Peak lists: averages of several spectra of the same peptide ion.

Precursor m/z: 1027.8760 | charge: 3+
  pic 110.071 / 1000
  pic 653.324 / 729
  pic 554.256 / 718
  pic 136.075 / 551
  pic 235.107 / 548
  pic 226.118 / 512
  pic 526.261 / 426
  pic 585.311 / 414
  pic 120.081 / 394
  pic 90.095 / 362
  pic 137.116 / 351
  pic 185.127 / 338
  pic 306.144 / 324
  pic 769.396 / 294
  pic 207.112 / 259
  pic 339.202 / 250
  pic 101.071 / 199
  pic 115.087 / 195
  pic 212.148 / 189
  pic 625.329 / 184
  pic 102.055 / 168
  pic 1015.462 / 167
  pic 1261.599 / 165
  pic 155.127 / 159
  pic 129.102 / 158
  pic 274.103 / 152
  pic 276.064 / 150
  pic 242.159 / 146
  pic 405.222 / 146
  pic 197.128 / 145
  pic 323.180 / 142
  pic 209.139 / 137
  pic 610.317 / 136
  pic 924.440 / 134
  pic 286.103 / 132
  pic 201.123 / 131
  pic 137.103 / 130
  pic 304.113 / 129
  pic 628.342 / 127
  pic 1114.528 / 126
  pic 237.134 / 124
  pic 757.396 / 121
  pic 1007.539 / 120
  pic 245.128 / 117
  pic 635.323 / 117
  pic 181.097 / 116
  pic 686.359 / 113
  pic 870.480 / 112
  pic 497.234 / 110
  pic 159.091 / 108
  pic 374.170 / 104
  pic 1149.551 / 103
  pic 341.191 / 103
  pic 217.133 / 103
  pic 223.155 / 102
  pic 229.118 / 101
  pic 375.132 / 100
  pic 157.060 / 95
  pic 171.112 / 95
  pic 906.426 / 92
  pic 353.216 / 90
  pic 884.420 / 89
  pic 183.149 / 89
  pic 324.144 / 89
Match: SSELHVPSSPQLITTPTLWHLATPFEGK[+8.0142]
Assignment confidence: 0.90
Molecular formula: C135[13C]6H217N33[15N]2O42 | Theoretical neutral mass: 3080.6062 Da | Order not fixed by the main ion series: S1-E3, L4-H5, P7-S9, P10-Q11, L12-W19, P24-F25
Fragment ions: 110.071 [H immonium], 653.324 [b6], 554.256 [b5], 526.261 [a5], 585.311 [y5], 120.081 [F immonium], 137.116 [y1-H2O], 339.202 [int(PQL)], 101.071 [Q immonium], 212.148 [y2], 625.329 [a6], 102.055 [E immonium], 155.127 [y1], 323.180 [y3-H2O], 610.317 [int(PSSPQL)], 924.440 [b9], 286.103 [b3-H2O], 304.113 [b3], 757.396 [y7], 1007.539 [y9], 635.323 [int(PTLWH)], 686.359 [y6], 870.480 [y8], 497.234 [int(PSSPQ)], 159.091 [W immonium], 374.170 [int(PFE)], 1149.551 [b11], 341.191 [y3], 157.060 [b2-H2O], 906.426 [b9-H2O]

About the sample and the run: The sample was obtained from Escherichia coli. The fragmentation method was HCD.